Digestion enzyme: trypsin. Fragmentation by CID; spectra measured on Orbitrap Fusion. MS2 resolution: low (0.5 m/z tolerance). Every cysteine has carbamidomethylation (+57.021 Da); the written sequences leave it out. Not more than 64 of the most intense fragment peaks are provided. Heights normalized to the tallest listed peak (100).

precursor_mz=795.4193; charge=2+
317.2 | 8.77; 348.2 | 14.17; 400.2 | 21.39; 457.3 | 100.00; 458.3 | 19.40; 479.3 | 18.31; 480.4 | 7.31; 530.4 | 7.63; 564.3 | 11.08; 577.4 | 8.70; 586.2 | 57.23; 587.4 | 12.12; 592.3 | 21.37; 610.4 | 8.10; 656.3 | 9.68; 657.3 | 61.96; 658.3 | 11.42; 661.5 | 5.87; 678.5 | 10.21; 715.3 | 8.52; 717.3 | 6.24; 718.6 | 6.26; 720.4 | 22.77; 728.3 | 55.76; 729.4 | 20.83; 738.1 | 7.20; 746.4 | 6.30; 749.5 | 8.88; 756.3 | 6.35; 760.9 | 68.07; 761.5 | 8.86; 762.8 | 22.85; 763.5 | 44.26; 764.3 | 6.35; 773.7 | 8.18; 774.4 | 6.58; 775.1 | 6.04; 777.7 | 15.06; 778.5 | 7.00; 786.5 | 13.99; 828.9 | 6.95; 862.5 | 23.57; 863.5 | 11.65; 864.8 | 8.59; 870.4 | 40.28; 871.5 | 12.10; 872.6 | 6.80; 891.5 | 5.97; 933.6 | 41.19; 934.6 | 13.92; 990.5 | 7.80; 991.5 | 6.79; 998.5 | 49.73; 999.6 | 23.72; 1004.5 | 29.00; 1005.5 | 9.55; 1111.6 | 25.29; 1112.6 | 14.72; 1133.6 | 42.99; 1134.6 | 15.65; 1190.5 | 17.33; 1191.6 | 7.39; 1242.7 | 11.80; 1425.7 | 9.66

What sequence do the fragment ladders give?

Since the precursor at m/z 795.4193 has charge 2+, its neutral mass is 1588.824 Da.

y ions read from the C-terminal end; the starting point is water plus a proton (19.018):
y 400.2: +381.2 = a gap, left open
y 457.3: +57.1 = G
y 586.2: +128.9 = E
y 657.3: +71.1 = A
y 728.3: +71.0 = A
y 870.4: +142.1 = possibly A + A
y 998.5: +128.1 = K/Q
y 1111.6: +113.1 = L/I
y 1242.7: +131.1 = M
Final y -> MH+: 347.1 = a gap, left open

b ladder, read from the N-terminal end, beginning with a proton (1.007):
b 348.2: +347.2 = a gap, left open
b 479.3: +131.1 = M
b 592.3: +113.0 = L/I
b 720.4: +128.1 = K/Q
b 862.5: +142.1 = possibly A + A
b 933.6: +71.1 = A
b 1004.5: +70.9 = A
b 1133.6: +129.1 = E
b 1190.5: +56.9 = G
(MH+ - H2O) less the final b ion: 381.3 = a gap, left open

Combined: <347.2>ML(K/Q)<142.1>AAEG<381.2>. These steps give only the mass of each gap. Each L may be isoleucine.

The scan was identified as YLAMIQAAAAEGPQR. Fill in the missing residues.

YLA weighs 347.185, for the gap of 347.2.
AA weighs 142.074, for the gap of 142.1.
PQR weighs 381.212, for the gap of 381.2.
Whole peptide: calculated 1588.803 Da, measured 1588.824.

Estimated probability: 0.99
Peak labels: b3 (348.2); y3 (400.2); y4 (457.3); y4 isotope (458.3); b4 (479.3); b4 isotope (480.4); a5 (564.3); y5 (586.2); y5 isotope (587.4); b5 (592.3); y6 (657.3); y6 isotope (658.3); b6 (720.4); y7 (728.3); y7 isotope (729.4); b7-NH3 (774.4); precursor-H2O++ (786.5); b8 (862.5); b8 isotope (863.5); y9 (870.4); y9 isotope (871.5); b9 (933.6); b9 isotope (934.6); y10 (998.5); y10 isotope (999.6); b10 (1004.5); b10 isotope (1005.5); y11 (1111.6); y11 isotope (1112.6); b11 (1133.6); b11 isotope (1134.6); b12 (1190.5); b12 isotope (1191.6); y12 (1242.7)